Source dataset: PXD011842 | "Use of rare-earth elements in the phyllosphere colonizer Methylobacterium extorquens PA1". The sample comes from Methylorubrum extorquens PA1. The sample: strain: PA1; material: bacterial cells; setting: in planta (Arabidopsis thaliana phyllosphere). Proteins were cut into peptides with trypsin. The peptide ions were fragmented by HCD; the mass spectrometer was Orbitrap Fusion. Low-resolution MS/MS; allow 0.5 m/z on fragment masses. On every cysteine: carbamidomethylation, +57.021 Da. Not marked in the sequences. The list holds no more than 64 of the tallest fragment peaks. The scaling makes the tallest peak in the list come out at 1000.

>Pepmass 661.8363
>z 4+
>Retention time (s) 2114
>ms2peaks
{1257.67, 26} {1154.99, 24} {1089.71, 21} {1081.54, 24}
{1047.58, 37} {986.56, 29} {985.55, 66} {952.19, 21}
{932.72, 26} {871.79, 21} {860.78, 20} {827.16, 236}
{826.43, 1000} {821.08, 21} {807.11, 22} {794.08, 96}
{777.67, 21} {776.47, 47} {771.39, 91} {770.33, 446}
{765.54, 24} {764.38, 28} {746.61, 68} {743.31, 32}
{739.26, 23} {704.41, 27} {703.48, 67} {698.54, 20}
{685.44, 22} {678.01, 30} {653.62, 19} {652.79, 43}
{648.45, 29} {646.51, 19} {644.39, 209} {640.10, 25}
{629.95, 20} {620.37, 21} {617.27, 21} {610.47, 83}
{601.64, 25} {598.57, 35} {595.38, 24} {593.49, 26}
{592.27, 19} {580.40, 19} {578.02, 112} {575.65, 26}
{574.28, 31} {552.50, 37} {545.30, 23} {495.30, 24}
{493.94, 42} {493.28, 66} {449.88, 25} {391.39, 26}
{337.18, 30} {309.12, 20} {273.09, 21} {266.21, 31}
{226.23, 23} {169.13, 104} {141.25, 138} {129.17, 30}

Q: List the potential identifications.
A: APPAPPDRTEAGPPAPHPGQEGGLTAR
Reliability: 0.99

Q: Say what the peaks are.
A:
141.25 → a2
169.13 → b2
266.21 → b3
337.18 → b4
493.28 → y10^2
552.50 → b11^2
574.28 → y6
610.47 → y12^2
620.37 → b13-18^2
678.01 → b14^2
703.48 → y7
770.33 → y23^3
794.08 → y24^3
807.11 → y17^2
826.43 → y25^3
985.55 → y10
986.56 → y10 iso1
1257.67 → b13

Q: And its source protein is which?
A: DNA-binding response regulator (BK022_21305, A0A1S1P1I7), residues 137 to 163 (shared; other genes: 1).